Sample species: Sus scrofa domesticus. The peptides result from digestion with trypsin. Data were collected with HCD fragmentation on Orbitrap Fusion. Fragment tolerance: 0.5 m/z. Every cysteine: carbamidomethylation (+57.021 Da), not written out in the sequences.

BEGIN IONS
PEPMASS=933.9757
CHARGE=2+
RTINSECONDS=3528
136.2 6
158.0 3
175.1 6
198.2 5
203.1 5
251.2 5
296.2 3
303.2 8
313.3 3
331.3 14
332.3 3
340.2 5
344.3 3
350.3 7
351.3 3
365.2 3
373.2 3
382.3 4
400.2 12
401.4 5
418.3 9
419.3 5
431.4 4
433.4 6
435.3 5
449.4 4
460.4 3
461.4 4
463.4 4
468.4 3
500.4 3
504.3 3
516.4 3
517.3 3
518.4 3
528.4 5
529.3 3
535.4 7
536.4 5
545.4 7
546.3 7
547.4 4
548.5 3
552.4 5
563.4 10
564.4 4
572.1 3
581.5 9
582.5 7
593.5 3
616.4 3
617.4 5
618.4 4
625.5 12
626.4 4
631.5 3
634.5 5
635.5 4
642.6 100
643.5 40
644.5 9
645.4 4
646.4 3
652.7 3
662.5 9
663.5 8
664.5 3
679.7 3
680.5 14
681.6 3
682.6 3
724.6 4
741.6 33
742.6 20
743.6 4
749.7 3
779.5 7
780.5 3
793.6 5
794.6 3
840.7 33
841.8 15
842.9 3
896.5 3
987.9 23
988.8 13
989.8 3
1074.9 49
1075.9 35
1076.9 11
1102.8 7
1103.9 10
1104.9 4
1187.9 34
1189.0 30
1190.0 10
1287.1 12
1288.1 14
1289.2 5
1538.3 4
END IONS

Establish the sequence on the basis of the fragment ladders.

The precursor sits at m/z 933.9757 with charge 2+, so the neutral mass is 1865.937 Da.

Reading from the C-terminal end, the y series starts at water plus a proton (19.018):
y? 431.4: +412.4 = an open gap
y? 545.4: +114.0 = N
y? 642.6: +97.2 = P
y? 741.6: +99.0 = V
y? 840.7: +99.1 = V
y? 987.9: +147.2 = F
y? 1074.9: +87.0 = S
y? 1187.9: +113.0 = L/I
y? 1287.1: +99.2 = V
From the final y ion to the full peptide (MH+): 579.8 = an open gap

b series, N-terminal end first, starting from the mass of a proton (1.007):
b2 203.1: +202.1 = a gap that could be A + M, or D + S, or T + T
b3 331.3: +128.2 = K/Q
b4 418.3: +87.0 = S
b5 581.5: +163.2 = Y
b6 680.5: +99.0 = V
b7 793.6: +113.1 = L/I

These singly charged ions give only part of the sequence: {202.1}(K/Q)SYVLSFVVPN{412.4}. Each L may be isoleucine.

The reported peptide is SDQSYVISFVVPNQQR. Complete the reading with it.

202.1 = SD (calculated 202.059)
412.4 = QQR (calculated 412.218)
Its calculated mass is 1865.927 Da, and the precursor gives 1865.937.

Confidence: 99%
Ion assignments: {"y5+": 642.6, "y9+": 1074.9, "y5+ isotope": 643.5, "y9+ isotope": 1075.9, "y10+": 1187.9, "y6+": 741.6, "y7+": 840.7, "y10+ isotope": 1189.0, "y8+": 987.9, "y6+ isotope": 742.6, "y7+ isotope": 841.8, "b3+": 331.3, "b6+": 680.5, "y8+ isotope": 988.8, "y11+": 1287.1, "y5-NH3+": 625.5, "b4-H2O+": 400.2, "b5-H2O+": 563.4, "b4+": 418.3, "b5+": 581.5, "b6-H2O+": 662.5, "y4+": 545.4, "immonium Y": 136.2, "b7+": 793.6, "b2+": 203.1, "y4-NH3+": 528.4, "y5-NH3+ isotope": 626.4, "y3+": 431.4, "y6-NH3+": 724.6, "b3-H2O+": 313.3, "b7+ isotope": 794.6, "b6+ isotope": 681.6}